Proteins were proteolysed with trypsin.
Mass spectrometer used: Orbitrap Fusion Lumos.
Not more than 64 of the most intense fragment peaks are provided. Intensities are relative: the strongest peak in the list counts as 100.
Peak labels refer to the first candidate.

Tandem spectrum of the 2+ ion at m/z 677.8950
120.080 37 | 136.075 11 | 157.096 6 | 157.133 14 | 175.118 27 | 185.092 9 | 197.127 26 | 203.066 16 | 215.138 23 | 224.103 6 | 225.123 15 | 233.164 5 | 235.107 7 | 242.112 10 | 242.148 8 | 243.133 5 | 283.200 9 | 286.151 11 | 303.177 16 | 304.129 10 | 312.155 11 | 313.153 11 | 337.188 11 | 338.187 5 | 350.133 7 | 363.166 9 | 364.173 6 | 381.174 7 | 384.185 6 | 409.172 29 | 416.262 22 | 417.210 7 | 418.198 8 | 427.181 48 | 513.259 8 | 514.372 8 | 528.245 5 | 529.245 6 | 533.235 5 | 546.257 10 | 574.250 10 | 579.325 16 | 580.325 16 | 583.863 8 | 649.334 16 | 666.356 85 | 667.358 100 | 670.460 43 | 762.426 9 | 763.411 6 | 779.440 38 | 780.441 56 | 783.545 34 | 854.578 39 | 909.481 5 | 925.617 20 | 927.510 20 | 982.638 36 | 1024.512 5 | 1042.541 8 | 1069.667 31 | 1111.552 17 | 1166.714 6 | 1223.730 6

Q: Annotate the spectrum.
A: 175.118: y1 +R | 514.372: y4 +LIL | 670.460: y6 +GV | 783.545: y7 +L | 854.578: y8 +A | 925.617: y9 +A | 982.638: y10 +G | 1069.667: y11 +S | 1166.714: y12 +P | 583.863: y12(2+) | 1223.730: y13 +G | 224.103: int(GPS-H2O) | 242.112: int(GPS) | 242.148: int(ALG) | 384.185: int(PSGAA)

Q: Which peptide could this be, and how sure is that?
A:
#1 MGPSGAALGVLILR	0.99

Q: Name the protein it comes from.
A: Serine/threonine-protein kinase 11-interacting protein (STK11IP, Q8N1F8), residues 227 to 240.